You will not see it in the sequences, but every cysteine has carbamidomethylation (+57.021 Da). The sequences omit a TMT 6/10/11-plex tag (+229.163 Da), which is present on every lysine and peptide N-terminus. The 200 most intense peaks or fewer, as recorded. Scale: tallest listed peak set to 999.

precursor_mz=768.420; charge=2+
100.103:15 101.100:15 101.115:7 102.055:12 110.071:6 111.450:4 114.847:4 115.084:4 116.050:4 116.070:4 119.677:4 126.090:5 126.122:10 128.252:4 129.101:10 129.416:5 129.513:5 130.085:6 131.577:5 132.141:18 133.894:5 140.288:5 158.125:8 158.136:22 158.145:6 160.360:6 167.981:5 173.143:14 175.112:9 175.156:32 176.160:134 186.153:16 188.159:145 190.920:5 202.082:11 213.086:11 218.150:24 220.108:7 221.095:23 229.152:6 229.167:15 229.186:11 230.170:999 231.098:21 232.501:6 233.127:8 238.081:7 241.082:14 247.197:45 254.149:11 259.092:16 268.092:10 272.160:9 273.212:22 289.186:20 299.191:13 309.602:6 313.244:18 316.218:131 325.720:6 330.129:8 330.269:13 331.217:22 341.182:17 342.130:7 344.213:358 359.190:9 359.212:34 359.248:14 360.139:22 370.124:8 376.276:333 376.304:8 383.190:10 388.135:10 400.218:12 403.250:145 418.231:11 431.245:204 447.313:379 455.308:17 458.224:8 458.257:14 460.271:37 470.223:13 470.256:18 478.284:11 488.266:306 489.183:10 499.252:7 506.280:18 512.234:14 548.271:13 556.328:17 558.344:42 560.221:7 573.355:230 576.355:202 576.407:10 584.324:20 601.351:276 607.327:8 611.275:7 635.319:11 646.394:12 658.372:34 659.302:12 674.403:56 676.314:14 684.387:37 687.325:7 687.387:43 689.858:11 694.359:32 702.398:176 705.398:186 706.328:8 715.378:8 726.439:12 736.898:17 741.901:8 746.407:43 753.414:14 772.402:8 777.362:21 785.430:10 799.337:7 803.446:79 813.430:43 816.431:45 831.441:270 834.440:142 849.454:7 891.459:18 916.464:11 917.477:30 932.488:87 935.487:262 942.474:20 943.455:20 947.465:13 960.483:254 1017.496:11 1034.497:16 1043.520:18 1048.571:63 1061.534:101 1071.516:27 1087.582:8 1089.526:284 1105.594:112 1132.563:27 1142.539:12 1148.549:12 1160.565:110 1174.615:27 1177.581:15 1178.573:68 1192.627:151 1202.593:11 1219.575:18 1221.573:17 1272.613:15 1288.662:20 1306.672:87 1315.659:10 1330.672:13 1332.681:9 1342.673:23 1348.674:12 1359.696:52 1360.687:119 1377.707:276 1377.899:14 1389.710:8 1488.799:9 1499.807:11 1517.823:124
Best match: NSGLTEEEAK (99%)
Modified residues: only the fixed ones | Calculated monoisotopic mass: 1534.8244 Da | Explained intensity: 73% | Cleavages seen: 9 of 9 | Organism: Homo sapiens | Measured neutral mass: 1534.825 Da | Order not fixed by the main ion series: none
Fragment assignments: 376.28 y1; 447.31 y2; 576.36 y3; 705.40 y4; 834.44 y5; 935.49 y6; 1048.57 y7; 1105.59 y8; 1192.63 y9; 344.21 b1; 431.25 b2; 488.27 b3; 601.35 b4; 702.40 b5; 831.44 b6; 960.48 b7; 1089.53 b8; 1160.57 b9; 359.25 y1-NH3; 558.34 y3-H2O; 687.39 y4-H2O; 816.43 y5-H2O; 917.48 y6-H2O; 1087.58 y8-H2O; 1174.62 y9-H2O; 470.26 b3-H2O; 584.32 b4-NH3; 684.39 b5-H2O; 813.43 b6-H2O; 942.47 b7-H2O; 943.46 b7-NH3; 1071.52 b8-H2O; 316.22 a1; 403.25 a2; 460.27 a3; 573.36 a4; 674.40 a5; 803.45 a6; 932.49 a7; 1061.53 a8; 1132.56 a9; 213.09 internal-TE-H2O; 231.10 internal-TE; 241.08 internal-EE-H2O; 254.15 internal-GLT-H2O; 259.09 internal-EE; 272.16 internal-GLT; 330.13 internal-EEA; 342.13 internal-TEE-H2O; 359.19 internal-SGLT; 360.14 internal-TEE; 370.12 internal-EEE-H2O; 388.14 internal-EEE; 489.18 internal-TEEE; 102.06 Imm-E; 230.17 whole tag; 126.12 reporter

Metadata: Origin (species): Homo sapiens. Recorded for this sample: material: secretome (cell culture supernatant). The digest was prepared with trypsin. The instrument in this experiment was Q Exactive.